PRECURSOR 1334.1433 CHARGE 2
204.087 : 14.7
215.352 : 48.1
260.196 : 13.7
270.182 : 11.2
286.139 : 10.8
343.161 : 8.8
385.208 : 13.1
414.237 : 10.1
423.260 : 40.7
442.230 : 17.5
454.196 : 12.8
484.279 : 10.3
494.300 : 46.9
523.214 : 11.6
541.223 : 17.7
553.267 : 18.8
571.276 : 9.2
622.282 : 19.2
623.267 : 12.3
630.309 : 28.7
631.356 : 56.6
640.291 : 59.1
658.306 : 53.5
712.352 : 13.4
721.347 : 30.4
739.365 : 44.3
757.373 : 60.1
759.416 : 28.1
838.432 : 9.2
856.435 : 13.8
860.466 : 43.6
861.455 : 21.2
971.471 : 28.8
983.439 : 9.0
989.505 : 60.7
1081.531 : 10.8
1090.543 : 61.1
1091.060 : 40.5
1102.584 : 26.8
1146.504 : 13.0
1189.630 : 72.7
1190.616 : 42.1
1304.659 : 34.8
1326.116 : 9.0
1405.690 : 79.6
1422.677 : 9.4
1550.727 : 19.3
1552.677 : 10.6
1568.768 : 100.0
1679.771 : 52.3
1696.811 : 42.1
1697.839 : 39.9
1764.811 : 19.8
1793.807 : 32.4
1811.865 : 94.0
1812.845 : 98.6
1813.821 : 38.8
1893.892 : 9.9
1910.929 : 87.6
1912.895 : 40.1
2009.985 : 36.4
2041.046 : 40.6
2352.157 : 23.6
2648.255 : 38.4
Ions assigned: y2 = 260.20, y3 = 423.26, y4 = 494.30, y5 = 631.36, y6 = 759.42, y7 = 860.47, y8 = 989.51, y9 = 1102.58, y10 = 1189.63, y11 = 1304.66, y12 = 1405.69, y13 = 1568.77, y14 = 1696.81, y15 = 1811.87, y16 = 1910.93, y17 = 2009.99, y19^2 = 1090.54, y21 = 2352.16, b7 = 658.31, b8 = 757.37, b9 = 856.44, b10 = 971.47, y13-H2O = 1550.73, y14-NH3 = 1679.77, y15-H2O = 1793.81, y16-NH3 = 1893.89, b7-H2O = 640.29, b8-H2O = 739.37, b9-H2O = 838.43, b11-H2O = 1081.53, a7 = 630.31, internal GLV = 270.18, internal N[Deamidated]GL = 286.14, internal VDQ = 343.16, internal N[Deamidated]GLV = 385.21, internal VVDQ = 442.23
Suggested sequence: VSEGN[Deamidated]GLVVDQYTDSLETQHAYIK (prob. 95%)
Modifications: deamidation on N5
Monoisotopic mass: 2666.2712 Da
Precursor error: +0.3 ppm
Intensity explained: 67%
Bonds covered: 18 of 23
Protein: Fibrinogen beta chain (fgb, Q6NYE1)
Neutral mass: 2666.272 Da

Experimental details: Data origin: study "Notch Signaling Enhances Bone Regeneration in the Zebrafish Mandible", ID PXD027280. Taxon: Danio rerio. Experimental condition: material: regenerating mandible tissue. The proteins had been digested by trypsin. Tandem mass spectra were obtained on Q Exactive HF. Fragment peaks have been charge-reduced to 1+ wherever their charge could be determined.